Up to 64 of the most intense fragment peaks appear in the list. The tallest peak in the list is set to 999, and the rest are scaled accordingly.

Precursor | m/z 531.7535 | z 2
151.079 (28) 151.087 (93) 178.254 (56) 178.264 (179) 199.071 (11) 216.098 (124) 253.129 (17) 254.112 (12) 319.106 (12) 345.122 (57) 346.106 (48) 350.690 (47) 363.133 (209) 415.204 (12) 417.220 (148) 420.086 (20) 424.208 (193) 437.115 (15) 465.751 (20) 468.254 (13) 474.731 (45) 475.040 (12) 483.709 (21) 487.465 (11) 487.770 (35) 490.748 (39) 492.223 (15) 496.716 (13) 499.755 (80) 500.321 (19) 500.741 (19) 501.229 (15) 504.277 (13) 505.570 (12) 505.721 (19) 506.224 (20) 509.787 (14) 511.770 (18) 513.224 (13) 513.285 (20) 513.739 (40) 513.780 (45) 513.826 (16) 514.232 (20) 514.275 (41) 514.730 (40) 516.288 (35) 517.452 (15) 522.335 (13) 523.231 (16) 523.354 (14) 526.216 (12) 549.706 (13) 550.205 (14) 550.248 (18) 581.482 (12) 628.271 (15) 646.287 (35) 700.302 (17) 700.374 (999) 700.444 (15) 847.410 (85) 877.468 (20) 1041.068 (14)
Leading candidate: unknown
Neutral mass: 1061.492 Da

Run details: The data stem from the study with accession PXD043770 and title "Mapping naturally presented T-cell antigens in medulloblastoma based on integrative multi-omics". Species: Homo sapiens. Immunopeptidomics atlas of medulloblastoma: HLA class I and class II peptides were immunoprecipitated from tumors of patients and sequenced by LC-MS/MS to find tumor-associated antigens, compared against a benign immunopeptidome database and integrated with transcriptomic and epigenetic data. Each tumor gives HLA class I and, for some, class II eluates, often with repeated injections. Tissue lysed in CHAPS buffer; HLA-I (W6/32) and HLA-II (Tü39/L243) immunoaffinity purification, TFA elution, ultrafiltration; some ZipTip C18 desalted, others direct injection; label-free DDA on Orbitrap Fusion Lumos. Recorded for this sample: material: brain tumor tissue; clinical group: medulloblastoma; extract: HLA class I immunoprecipitation (W6/32). The peptides were measured without protease digestion. Peptides were fragmented with CID and the spectra were recorded on Orbitrap Fusion Lumos.